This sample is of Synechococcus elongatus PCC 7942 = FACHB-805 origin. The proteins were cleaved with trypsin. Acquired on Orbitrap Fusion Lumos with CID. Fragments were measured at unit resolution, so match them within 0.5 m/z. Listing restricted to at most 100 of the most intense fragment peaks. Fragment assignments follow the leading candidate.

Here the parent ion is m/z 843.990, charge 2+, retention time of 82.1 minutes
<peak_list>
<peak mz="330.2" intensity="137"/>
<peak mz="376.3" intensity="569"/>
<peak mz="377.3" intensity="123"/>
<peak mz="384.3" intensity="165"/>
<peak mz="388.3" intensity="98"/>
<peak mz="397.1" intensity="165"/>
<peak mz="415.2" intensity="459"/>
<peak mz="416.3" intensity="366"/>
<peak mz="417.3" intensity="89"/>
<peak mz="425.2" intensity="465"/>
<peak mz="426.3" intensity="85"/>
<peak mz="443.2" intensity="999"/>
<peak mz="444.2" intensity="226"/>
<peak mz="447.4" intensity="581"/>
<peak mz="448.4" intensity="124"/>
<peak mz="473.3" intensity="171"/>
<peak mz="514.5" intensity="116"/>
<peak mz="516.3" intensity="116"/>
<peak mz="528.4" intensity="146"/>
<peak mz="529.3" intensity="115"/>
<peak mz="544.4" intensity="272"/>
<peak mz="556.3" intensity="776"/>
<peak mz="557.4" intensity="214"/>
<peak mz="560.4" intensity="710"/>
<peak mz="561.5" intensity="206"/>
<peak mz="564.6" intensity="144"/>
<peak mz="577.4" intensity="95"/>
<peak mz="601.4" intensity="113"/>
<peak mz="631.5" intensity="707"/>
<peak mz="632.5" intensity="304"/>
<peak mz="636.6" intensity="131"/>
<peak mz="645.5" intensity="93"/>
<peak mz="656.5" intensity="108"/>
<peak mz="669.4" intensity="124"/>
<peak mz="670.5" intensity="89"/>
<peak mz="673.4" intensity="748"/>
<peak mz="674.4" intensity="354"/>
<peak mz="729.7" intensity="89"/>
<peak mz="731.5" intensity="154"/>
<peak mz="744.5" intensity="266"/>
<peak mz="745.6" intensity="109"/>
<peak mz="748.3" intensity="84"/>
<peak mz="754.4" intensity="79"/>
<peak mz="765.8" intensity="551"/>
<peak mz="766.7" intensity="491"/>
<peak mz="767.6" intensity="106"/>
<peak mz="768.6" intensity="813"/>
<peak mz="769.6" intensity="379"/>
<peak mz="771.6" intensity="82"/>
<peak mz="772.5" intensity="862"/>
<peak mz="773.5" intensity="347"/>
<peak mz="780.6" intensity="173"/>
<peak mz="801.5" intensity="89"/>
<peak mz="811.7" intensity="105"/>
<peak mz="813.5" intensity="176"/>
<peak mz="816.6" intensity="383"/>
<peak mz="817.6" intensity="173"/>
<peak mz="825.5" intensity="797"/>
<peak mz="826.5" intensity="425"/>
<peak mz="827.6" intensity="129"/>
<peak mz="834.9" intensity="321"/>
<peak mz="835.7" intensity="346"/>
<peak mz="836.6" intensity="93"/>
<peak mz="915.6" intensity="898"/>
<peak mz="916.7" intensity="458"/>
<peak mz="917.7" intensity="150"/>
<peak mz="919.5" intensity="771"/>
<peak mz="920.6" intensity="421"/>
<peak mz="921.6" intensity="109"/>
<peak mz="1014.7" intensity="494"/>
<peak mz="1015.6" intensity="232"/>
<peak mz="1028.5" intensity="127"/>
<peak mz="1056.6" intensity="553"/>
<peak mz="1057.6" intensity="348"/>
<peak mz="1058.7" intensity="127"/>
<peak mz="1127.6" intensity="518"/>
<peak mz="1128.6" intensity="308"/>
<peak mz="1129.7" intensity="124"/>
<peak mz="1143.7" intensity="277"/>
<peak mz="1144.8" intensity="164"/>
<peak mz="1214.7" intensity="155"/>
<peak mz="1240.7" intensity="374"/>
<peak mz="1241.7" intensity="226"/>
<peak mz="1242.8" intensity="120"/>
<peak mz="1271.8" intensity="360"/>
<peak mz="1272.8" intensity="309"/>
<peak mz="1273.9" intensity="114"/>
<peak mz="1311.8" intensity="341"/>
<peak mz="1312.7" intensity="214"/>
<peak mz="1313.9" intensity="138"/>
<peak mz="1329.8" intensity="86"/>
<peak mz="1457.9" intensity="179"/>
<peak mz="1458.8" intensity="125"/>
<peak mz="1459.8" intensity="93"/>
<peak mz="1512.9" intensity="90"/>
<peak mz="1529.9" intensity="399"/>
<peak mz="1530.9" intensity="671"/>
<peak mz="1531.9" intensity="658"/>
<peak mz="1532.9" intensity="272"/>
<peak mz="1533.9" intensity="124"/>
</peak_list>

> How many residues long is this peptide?
11 residues.

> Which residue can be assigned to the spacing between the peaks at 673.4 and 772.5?
For a gap of 99.1, the match is valine (V), with residue mass 99.1.

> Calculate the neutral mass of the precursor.
It comes to 1685.965 Da, via (m/z − 1.00728) × 2.

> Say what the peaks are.
376.3 = y1; 447.4 = y2; 560.4 = y3; 631.5 = y4; 768.6 = y5; 915.6 = y6; 1014.7 = y7; 1143.7 = y8; 1214.7 = y9; 1271.8 = y10; 636.6 = y10++; 473.3 = b2; 544.4 = b3; 673.4 = b4; 772.5 = b5; 919.5 = b6; 1056.6 = b7; 1127.6 = b8; 1240.7 = b9; 1311.8 = b10; 754.4 = b5-H2O; 388.3 = a1; 516.3 = a3; 744.5 = a5; 1028.5 = a7; 834.9 = parent-H2O++; 377.3 = y1 iso1; 448.4 = y2 iso1; 561.5 = y3 iso1; 632.5 = y4 iso1; 674.4 = b4 iso1; 769.6 = y5 iso1; 773.5 = b5 iso1; 916.7 = y6 iso1; 920.6 = b6 iso1; 1015.6 = y7 iso1; 1057.6 = b7 iso1; 1128.6 = b8 iso1; 1144.8 = y8 iso1; 1241.7 = b9 iso1; 1272.8 = y10 iso1; 1312.7 = b10 iso1

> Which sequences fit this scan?
(tmt)-WGAEVFHALAK(tmt)
Chance of being right: 99%

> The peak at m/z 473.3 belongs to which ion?
The peak at m/z 473.3 is assigned to b2, which represents the first 2 residues (WG), charge 1+.

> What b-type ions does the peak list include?
b2, b3, b4, b5, b6, b7, b8, b9 and b10.

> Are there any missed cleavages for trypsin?
Count: 0.